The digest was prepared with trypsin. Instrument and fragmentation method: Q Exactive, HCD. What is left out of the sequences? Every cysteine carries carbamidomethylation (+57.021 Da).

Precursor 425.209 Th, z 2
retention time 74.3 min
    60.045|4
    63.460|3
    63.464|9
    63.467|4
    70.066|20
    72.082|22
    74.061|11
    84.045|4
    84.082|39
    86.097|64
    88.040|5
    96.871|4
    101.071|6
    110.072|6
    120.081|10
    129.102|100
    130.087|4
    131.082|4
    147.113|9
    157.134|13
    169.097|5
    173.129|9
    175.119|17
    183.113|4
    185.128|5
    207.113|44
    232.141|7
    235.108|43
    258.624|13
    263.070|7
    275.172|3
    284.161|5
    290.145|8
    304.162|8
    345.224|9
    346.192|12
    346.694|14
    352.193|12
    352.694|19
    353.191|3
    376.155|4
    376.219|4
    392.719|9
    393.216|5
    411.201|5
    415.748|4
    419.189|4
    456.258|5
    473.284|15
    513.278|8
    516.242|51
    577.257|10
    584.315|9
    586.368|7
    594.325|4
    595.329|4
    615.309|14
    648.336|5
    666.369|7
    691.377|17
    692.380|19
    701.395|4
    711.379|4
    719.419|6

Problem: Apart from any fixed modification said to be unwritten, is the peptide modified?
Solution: No modification to report.

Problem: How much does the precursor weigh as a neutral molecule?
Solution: Computed: 848.403 Da. Method: (m/z − 1.00728) × 2.

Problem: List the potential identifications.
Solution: SFVPEDR
Estimated probability: 98%

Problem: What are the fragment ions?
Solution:
- 175.119: y1
- 290.145: y2
- 419.189: y3
- 516.242: y4
- 258.624: y4++
- 615.309: y5
- 235.108: b2
- 60.045: a1
- 207.113: a2
- 70.066: imm P
- 72.082: imm V
- 84.045: imm E-H2O
- 88.040: imm D
- 120.081: imm F

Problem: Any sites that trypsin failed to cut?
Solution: The peptide contains none.

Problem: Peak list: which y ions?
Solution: y1, y2, y3, y4 and y5.

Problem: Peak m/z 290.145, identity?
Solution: That's y2 at m/z 290.145, in other words the last 2 residues (DR), charge 1+.